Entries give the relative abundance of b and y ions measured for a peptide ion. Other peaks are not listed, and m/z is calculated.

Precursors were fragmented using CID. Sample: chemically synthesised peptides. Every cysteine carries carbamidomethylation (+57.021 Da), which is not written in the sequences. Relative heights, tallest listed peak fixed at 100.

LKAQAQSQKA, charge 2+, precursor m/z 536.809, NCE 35
[831.432 100.0] [y8]
[281.153 36.0] [y5^2+]
[855.468 35.0] [b8]
[480.267 33.0] [y9^2+]
[632.336 21.0] [y6]
[242.186 20.0] [b2]
[433.241 19.0] [y4]
[492.285 19.0] [b9^2+]
[760.395 18.0] [y7]
[640.378 16.0] [b6]
[441.282 10.0] [b4]
[512.319 9.0] [b5]
[561.299 9.0] [y5]
[218.150 6.0] [y2]
[727.410 6.0] [b7]
[313.223 5.0] [b3]
[416.220 4.0] [y8^2+]
[428.238 4.0] [b8^2+]
[256.663 2.0] [b5^2+]
[346.208 2.0] [y3]

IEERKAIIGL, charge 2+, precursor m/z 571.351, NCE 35
[450.287 100.0] [y8^2+]
[477.293 80.0] [b8^2+]
[840.494 76.0] [b7]
[514.809 53.0] [y9^2+]
[505.803 24.0] [b9^2+]
[420.751 23.0] [b7^2+]
[727.410 18.0] [b6]
[243.134 16.0] [b2]
[302.207 13.0] [y3]
[385.766 10.0] [y7^2+]
[656.373 10.0] [b5]
[770.525 10.0] [y7]
[953.578 10.0] [b8]
[899.567 8.0] [y8]
[189.123 6.0] [y2]
[528.278 5.0] [b4]
[1010.599 4.0] [b9]
[372.177 3.0] [b3]
[415.292 3.0] [y4]
[614.424 3.0] [y6]
[364.208 2.0] [b6^2+]
[486.329 2.0] [y5]
[1028.610 2.0] [y9]

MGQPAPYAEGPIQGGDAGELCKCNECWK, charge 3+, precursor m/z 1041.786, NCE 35
[1320.070 100.0] [y23^2+]
[1404.115 82.0] [y25^2+]
[1089.972 26.0] [y19^2+]
[1154.493 13.0] [y20^2+]
[1190.012 13.0] [y21^2+]
[1355.588 7.0] [y24^2+]
[485.218 6.0] [b5]
[777.829 5.0] [y12^2+]
[1061.461 5.0] [y18^2+]
[892.363 4.0] [y15^2+]
[1271.543 4.0] [y22^2+]
[945.413 3.0] [b9]
[956.393 3.0] [y16^2+]
[1024.434 3.0] [y7]
[1396.083 3.0] [b26^2+]
[1002.435 2.0] [b10]
[1340.630 2.0] [b13]
[1554.650 2.0] [y12]
[317.128 1.0] [b3]
[649.278 1.0] [y9^2+]
[745.334 1.0] [b7]
[816.371 1.0] [b8]

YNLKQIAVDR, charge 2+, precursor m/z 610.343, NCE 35
[701.394 100.0] [y6]
[829.489 53.0] [y7]
[573.336 50.0] [y5]
[278.114 43.0] [b2]
[460.251 37.0] [y4]
[471.790 24.0] [y8^2+]
[942.573 24.0] [y8]
[528.812 18.0] [y9^2+]
[647.351 15.0] [b5]
[391.198 13.0] [b3]
[1045.568 13.0] [b9]
[389.214 10.0] [y3]
[760.435 10.0] [b6]
[415.248 9.0] [y7^2+]
[290.146 6.0] [y2]
[831.472 6.0] [b7]
[175.119 5.0] [y1]
[519.293 5.0] [b4]
[930.541 5.0] [b8]

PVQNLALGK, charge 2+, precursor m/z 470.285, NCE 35
[743.441 100.0] [y7]
[615.382 29.0] [y6]
[197.128 22.0] [b2]
[842.509 18.0] [y8]
[388.255 13.0] [y4]
[325.187 12.0] [b3]
[204.134 11.0] [y2]
[317.218 11.0] [y3]
[623.351 7.0] [b6]
[552.314 6.0] [b5]
[736.435 6.0] [b7]
[421.758 5.0] [y8^2+]
[501.340 5.0] [y5]
[439.230 4.0] [b4]
[793.457 2.0] [b8]
[147.113 1.0] [y1]
[372.224 1.0] [y7^2+]

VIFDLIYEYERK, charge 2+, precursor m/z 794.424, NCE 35
[887.426 100.0] [y6]
[688.348 89.0] [y10^2+]
[1000.510 48.0] [y7]
[1375.689 26.0] [y10]
[588.339 25.0] [b5]
[595.320 25.0] [y4]
[724.362 22.0] [y5]
[1113.594 21.0] [y8]
[475.255 19.0] [b4]
[1228.621 15.0] [y9]
[557.301 13.0] [y8^2+]
[701.423 13.0] [b6]
[744.890 12.0] [y11^2+]
[303.214 10.0] [y2]
[614.814 10.0] [y9^2+]
[1441.736 7.0] [b11]
[993.529 6.0] [b8]
[1285.635 5.0] [b10]
[864.487 4.0] [b7]
[432.257 3.0] [y3]
[444.217 3.0] [y6^2+]
[1156.593 3.0] [b9]
[500.759 2.0] [y7^2+]
[721.372 2.0] [b11^2+]
[360.228 1.0] [b3]